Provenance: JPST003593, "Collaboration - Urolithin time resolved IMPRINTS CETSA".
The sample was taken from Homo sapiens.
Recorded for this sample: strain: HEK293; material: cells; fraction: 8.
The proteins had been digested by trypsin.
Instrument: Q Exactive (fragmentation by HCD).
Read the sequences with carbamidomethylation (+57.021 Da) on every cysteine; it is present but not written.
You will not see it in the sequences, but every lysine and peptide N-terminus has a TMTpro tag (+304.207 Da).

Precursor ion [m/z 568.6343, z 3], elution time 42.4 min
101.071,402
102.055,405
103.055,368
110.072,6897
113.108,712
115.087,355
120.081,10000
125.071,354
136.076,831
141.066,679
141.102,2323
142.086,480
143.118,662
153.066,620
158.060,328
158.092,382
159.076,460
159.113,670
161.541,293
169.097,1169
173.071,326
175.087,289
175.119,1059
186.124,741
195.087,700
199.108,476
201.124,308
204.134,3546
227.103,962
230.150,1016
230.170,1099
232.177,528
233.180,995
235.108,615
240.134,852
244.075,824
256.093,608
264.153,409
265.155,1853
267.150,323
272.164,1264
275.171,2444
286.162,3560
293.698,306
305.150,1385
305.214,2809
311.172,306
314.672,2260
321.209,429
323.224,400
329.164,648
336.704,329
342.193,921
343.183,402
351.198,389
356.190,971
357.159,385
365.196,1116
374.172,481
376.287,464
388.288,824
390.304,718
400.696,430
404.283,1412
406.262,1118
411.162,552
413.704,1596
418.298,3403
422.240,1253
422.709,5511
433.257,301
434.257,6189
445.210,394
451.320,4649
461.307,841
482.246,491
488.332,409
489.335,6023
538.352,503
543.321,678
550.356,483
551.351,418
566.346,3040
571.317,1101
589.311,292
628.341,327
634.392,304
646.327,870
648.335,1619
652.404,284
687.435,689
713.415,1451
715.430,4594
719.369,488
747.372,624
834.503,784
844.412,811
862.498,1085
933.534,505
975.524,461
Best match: EHGTDFFDK (confidence 99%)
Mods: only the fixed ones | Monoisotopic mass: 1702.8812 Da | Share of listed intensity explained: 46% | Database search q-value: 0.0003 | Protein match: BRISC complex subunit Abraxas 2 (ABRAXAS2, Q15018) | Position in protein: 191-199 | Neutral mass: 1702.881 Da | Stretches of unproven order: none
Peak identities: 120.081 = immonium F, 110.072 = immonium H, 434.257 = b1, 422.709 = b5++, 451.320 = y1, 286.162 = b2++, 566.346 = y2, 305.214 = tag ion, 314.672 = b3++, 413.704 = b5-H2O++, 713.415 = y3, 406.262 = a1, 365.196 = b4++, 571.317 = b2, 356.190 = b4-H2O++, 844.412 = b5, 195.087 = int. HG, 141.066 = int. GT-H2O, 543.321 = a2, 411.162 = int. HGTD, 159.076 = int. GT, 102.055 = immonium E, 628.341 = b3